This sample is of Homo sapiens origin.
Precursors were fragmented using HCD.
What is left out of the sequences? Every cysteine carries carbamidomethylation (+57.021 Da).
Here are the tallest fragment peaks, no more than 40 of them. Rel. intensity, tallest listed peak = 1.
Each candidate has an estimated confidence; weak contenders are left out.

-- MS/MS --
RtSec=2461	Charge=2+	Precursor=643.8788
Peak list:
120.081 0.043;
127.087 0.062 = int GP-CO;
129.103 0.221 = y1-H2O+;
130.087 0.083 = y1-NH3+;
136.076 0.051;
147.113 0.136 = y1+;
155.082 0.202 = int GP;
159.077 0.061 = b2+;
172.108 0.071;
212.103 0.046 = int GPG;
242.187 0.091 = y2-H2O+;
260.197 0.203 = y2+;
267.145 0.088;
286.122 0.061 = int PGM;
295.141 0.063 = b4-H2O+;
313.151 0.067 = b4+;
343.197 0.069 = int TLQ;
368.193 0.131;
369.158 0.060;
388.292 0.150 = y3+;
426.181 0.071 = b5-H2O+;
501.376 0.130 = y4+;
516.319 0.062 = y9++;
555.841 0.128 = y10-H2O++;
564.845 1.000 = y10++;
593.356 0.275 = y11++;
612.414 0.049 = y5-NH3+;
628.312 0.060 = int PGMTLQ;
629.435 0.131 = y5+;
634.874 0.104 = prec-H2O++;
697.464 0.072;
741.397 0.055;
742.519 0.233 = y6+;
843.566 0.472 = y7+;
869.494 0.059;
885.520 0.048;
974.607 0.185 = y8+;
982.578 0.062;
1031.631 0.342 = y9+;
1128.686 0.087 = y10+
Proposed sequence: TGPGMTLQLKLK (near certain, 99%)
Calculated monoisotopic mass: 1285.7428 Da
Matched intensity: 87%
Bond coverage: 11 of 11
Species: Homo sapiens
Precursor neutral mass: 1285.743 Da
Stretches of unproven order: none